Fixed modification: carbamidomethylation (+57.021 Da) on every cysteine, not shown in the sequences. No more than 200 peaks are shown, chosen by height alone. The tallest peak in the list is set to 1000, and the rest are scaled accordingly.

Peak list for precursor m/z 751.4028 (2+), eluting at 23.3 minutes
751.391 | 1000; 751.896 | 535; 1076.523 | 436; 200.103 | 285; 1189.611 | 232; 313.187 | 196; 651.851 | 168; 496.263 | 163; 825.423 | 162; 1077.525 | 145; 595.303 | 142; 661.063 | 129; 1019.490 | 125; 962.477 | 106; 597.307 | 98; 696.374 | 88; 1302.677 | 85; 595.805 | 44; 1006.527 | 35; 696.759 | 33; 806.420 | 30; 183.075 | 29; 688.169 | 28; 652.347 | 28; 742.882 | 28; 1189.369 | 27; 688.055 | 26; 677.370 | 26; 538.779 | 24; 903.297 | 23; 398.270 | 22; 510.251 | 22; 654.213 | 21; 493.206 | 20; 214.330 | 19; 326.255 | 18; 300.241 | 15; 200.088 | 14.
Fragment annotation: 496.263 -> y4; 597.307 -> y5; 696.374 -> y6; 825.423 -> y7; 962.477 -> y8; 1019.490 -> y9; 510.251 -> y9^2; 1076.523 -> y10; 1189.611 -> y11; 595.303 -> y11^2; 1302.677 -> y12; 651.851 -> y12^2; 200.103 -> b2; 313.187 -> b3; 677.370 -> b7; 806.420 -> b8; 1006.527 -> b10; 183.075 -> b2-NH3; 742.882 -> prec-NH3^2; 751.391 -> prec^2; 595.805 -> y11^2 M+1; 652.347 -> y12^2 M+1; 751.896 -> prec^2 M+1; 1077.525 -> y10 M+1
Candidate sequences: {"AQIIGGHEVTPHSR": 0.99}
Modifications: none
Elemental formula: C64H104N22O20
Theoretical neutral mass: 1500.7797 Da
Backbone bonds with an ion: 9 of 13
Protein: Serine protease 57 (PRSS57, Q6UWY2)
Measured neutral mass: 1500.791 Da
Stretches of unproven order: A1-Q2, P11-R14

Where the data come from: Material from Homo sapiens was analysed. Recorded for this sample: material: exosomes (extracellular vesicles) from AML blasts; clinical group: acute myeloid leukemia; method: LC-MS/MS, Q Exactive. Precursor fragmentation: HCD.